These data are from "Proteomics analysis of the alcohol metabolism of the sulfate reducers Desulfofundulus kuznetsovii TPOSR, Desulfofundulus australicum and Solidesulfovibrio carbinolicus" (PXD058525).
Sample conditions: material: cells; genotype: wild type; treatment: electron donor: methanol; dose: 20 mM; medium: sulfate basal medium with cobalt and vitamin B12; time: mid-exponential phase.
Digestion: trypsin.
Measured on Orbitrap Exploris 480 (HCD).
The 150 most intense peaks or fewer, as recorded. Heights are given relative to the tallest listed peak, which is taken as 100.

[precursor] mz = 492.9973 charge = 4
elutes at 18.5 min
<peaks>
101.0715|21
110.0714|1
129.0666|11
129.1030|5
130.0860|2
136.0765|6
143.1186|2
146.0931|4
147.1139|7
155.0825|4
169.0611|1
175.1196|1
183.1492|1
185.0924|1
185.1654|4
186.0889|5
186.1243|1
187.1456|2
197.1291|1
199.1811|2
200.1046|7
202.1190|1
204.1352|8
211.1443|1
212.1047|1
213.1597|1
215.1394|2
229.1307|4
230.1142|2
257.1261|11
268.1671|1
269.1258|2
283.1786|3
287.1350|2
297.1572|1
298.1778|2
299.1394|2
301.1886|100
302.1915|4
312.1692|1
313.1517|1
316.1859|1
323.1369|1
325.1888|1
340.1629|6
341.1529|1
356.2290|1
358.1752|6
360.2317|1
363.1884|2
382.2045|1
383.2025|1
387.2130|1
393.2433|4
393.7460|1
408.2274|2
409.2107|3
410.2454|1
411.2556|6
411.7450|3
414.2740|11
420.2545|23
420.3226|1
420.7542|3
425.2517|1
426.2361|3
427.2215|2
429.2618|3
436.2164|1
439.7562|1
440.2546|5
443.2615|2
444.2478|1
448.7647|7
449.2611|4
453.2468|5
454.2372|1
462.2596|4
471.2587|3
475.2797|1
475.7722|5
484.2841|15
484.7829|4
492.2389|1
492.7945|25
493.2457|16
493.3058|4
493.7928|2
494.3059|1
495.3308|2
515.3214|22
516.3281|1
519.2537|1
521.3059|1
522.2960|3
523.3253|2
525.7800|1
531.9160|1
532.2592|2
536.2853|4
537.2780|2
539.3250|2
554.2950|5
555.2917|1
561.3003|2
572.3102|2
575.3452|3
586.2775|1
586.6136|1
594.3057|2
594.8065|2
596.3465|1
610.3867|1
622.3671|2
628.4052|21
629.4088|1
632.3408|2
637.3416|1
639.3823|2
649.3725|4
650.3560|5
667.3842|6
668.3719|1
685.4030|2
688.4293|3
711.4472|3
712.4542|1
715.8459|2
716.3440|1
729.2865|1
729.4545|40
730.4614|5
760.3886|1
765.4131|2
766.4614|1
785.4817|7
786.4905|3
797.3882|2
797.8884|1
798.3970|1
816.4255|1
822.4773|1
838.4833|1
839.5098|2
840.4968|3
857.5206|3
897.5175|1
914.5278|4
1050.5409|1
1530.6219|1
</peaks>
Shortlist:
#1 VLYYDQHADVGANYKGR [90%]
Calculated monoisotopic mass: 1967.9490 Da; Intensity explained: 9%; Bonds covered: 9 of 16; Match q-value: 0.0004; Residues the ladder does not order: V1-L2, D5-Q6, A8-V10, G11-A12, N13-Y14, K15-G16
Explained peaks: 101.0715 [Q immonium], 110.0714 [H immonium], 136.0765 [Y immonium], 175.1196 [y(1)], 185.1654 [a(2)], 213.1597 [b(2)], 360.2317 [y(3)], 383.2025 [y(7)^2+], 525.7800 [y(10)^2+], 531.9160 [y(14)^3+], 586.2775 [y(15)^3+], 586.6136 [y(15)^3+ iso1], 594.3057 [y(11)^2+], 594.8065 [y(11)^2+ iso1], 637.3416 [y(5)], 715.8459 [y(13)^2+], 716.3440 [y(13)^2+ iso1], 765.4131 [y(7)], 797.3882 [y(14)^2+], 797.8884 [y(14)^2+ iso1], 798.3970 [y(14)^2+ iso2], 1050.5409 [y(10)]
Likely co-fragmented peptide: AGQTLTIPGK/2 at m/z 493.29, with 129.0666 [b(2)], 147.1139 [y(1)], 204.1352 [y(2)], 257.1261 [b(3)], 301.1886 [y(3)], 358.1752 [b(4)], 414.2740 [y(4)], 471.2587 [b(5)], 515.3214 [y(5)], 572.3102 [b(6)], 628.4052 [y(6)], 729.4545 [y(7)]